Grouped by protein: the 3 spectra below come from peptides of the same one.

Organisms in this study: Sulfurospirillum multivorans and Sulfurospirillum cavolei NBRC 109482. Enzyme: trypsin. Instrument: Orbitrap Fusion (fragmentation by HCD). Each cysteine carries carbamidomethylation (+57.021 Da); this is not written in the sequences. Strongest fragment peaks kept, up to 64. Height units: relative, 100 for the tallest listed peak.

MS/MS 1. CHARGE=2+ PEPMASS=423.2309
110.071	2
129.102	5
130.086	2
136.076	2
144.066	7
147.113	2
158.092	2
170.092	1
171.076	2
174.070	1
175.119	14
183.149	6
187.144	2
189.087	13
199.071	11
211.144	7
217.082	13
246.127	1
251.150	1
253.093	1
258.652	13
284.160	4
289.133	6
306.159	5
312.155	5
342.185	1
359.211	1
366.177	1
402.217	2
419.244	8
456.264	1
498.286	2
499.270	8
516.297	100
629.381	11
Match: DTIPLMR
Estimated confidence: 0.99
Also possible: none close
Peak annotations: 516.297 y4; 175.119 y1; 189.087 a2; 217.082 b2; 258.652 y4²⁺; 199.071 b2-H2O; 629.381 y5; 499.270 y4-NH3; 419.244 y3; 211.144 internal IP; 183.149 internal IP-CO; 289.133 y2-NH3; 312.155 b3-H2O; 306.159 y2; 498.286 y4-H2O; 402.217 y3-NH3; 158.092 y1-NH3; 342.185 internal PLM

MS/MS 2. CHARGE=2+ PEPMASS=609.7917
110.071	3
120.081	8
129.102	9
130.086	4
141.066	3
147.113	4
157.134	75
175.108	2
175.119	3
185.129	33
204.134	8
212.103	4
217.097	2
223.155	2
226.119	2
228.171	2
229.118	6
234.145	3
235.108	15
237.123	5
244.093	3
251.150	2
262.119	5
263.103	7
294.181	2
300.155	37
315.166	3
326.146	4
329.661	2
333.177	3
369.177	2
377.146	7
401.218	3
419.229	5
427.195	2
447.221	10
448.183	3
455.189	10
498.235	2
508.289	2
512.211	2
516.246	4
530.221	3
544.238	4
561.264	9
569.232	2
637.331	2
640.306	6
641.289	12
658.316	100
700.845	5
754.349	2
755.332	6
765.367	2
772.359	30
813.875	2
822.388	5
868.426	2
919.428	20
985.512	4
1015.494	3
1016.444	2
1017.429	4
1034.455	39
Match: ALDFNPNNEGK
Estimated confidence: 0.99
Also possible: none close
Peak annotations: 658.316 b6; 157.134 a2; 1034.455 y9; 300.155 b3; 185.129 b2; 772.359 b7; 919.428 y8; 235.108 internal DF-CO; 641.289 b6-NH3; 455.189 internal PNNE; 447.221 b4; 129.102 y1-H2O; 561.264 b5; 204.134 y2; 120.081 immonium F; 263.103 internal DF; 377.146 internal DFN; 229.118 internal LD; 755.332 b7-NH3; 640.306 b6-H2O; 262.119 internal FN; 419.229 a4; 326.146 internal NPN; 147.113 y1; 1017.429 y9-NH3; 544.238 b5-NH3; 130.086 y1-NH3; 212.103 internal NP; 315.166 y3-H2O; 333.177 y3; 244.093 internal NE; 329.661 y6²⁺; 754.349 b7-H2O; 512.211 internal PNNEG; 1016.444 y9-H2O

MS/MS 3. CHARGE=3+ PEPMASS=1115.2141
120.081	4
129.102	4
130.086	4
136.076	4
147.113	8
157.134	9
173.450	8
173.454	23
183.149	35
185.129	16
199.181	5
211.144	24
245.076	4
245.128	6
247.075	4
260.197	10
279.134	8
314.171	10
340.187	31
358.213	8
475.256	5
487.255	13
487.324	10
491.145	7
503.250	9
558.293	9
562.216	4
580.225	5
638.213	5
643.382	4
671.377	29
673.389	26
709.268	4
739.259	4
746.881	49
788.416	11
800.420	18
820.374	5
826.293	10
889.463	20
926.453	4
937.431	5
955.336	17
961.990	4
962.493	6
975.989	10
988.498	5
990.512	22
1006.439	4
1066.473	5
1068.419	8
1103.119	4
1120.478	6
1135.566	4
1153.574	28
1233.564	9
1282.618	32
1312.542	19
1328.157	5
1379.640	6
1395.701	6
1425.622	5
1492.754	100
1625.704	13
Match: ALEPFIESTFDEMDLIPIEYTTDGENILK
Estimated confidence: 0.99
Also possible: none close
Peak annotations: 1492.754 y13; 746.881 y13²⁺; 183.149 internal IP-CO; 1282.618 y11; 340.187 internal LEP; 671.377 b6; 1153.574 y10; 673.389 y6; 211.144 internal IP; 990.512 y9; 889.463 y8; 800.420 b7; 185.129 b2; 487.255 internal LEPF; 1625.704 b14; 788.416 y7; 260.197 y2; 487.324 y4; 314.171 b3; 558.293 b5; 157.134 a2; 503.250 internal PIEY; 147.113 y1; 358.213 internal PFI; 491.145 internal DEMD; 1379.640 b12; 1395.701 y12; 245.128 internal PF; 988.498 b9; 129.102 y1-H2O; 130.086 y1-NH3; 247.075 internal MD; 1135.566 b10; 245.076 internal DE; 120.081 immonium F; 643.382 a6; 136.076 immonium Y

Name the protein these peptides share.
Bacteriophage Mx8 p63 C-terminal domain-containing protein (SMUL_1796, A0AA86ALX3, Sulfurospirillum multivorans).

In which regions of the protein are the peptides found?
ALEPFIESTFDEMDLIPIEYTTDGENILK (72-100), DTIPLMR (266-272), ALDFNPNNEGK (326-336).

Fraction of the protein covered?
13% of the protein: 47 of 351 residues.